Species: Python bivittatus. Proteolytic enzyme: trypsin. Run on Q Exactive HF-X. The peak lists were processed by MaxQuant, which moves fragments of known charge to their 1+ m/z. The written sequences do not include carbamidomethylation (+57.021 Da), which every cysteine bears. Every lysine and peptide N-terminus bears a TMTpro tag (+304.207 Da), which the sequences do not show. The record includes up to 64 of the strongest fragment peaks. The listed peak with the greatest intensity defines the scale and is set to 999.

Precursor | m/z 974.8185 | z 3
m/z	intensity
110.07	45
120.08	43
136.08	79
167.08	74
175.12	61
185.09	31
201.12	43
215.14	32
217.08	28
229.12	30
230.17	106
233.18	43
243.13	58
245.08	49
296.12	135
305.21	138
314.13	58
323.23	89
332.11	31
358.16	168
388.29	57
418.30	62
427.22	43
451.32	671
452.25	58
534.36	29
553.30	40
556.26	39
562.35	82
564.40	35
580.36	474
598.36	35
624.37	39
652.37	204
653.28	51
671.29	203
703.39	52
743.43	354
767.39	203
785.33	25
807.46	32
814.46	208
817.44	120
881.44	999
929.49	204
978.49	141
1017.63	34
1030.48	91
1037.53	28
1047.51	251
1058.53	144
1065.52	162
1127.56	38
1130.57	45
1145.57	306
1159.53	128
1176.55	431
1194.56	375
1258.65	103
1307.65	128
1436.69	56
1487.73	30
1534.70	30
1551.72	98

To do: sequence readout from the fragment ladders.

Converting the precursor at m/z 974.8185 (3+) to neutral mass gives 2921.434 Da.

The y-ion series, read from the C-terminus, with a start of 19.018 (water plus a proton):
y1 451.32: +432.30 = K(+304.21)
y2 580.36: +129.04 = E
y3 743.43: +163.07 = Y
y4 814.46: +71.03 = A
y5 929.49: +115.03 = D
y6 1058.53: +129.04 = E
y7 1145.57: +87.04 = S
y8 1258.65: +113.08 = L/I
From the end of the y ladder to the whole peptide (MH+): 1663.79 = a gap, left open

The b-ion series, read from the N-terminus, with a start of 1.007 (one proton):
b1 452.25: +451.24 = M(+15.99) with the terminal +304.21
b2 553.30: +101.05 = T
b3 652.37: +99.07 = V
b4 767.39: +115.02 = D
b5 881.44: +114.05 = N
b6 978.49: +97.05 = P
b7 1065.52: +87.03 = S
b8 1194.56: +129.04 = E
b9 1307.65: +113.09 = L/I
b10 1436.69: +129.04 = E
b11 1551.72: +115.03 = D

The complement of y 1258.65 lies 113.08 from b 1551.72: L/I

So the match is M(+15.99)TVDNPSELEDLLSEDAYEK, and its mass works out to 2921.435 Da. The mass differences alone cannot distinguish L from I.

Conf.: 99%
Ions assigned: 136.08 is imm(Y) | 167.08 is internal-PS-H2O | 185.09 is internal-PS | 201.12 is internal-TV | 215.14 is internal-EL-CO | 217.08 is internal-SE | 229.12 is internal-DL | 243.13 is internal-EL | 245.08 is internal-ED | 296.12 is internal-PSE-H2O | 305.21 is tag ion | 314.13 is internal-PSE | 332.11 is internal-SED | 358.16 is internal-LED | 427.22 is internal-PSEL | 451.32 is y1 | 452.25 is b1 | 553.30 is b2 | 556.26 is internal-PSELE | 562.35 is y2-H2O | 580.36 is y2 | 624.37 is a3 | 652.37 is b3 | 671.29 is internal-PSELED | 703.39 is b4-CH4SO | 743.43 is y3 | 767.39 is b4 | 814.46 is y4 | 817.44 is b5-CH4SO | 881.44 is b5 | 929.49 is y5 | 978.49 is b6 | 1037.53 is a7 | 1047.51 is b7-H2O | 1058.53 is y6 | 1065.52 is b7 | 1127.56 is y7-H2O | 1130.57 is b8-CH4SO | 1145.57 is y7 | 1176.55 is b8-H2O | 1194.56 is b8 | 1258.65 is y8 | 1307.65 is b9 | 1436.69 is b10 | 1487.73 is b11-CH4SO | 1534.70 is b11-NH3 | 1551.72 is b11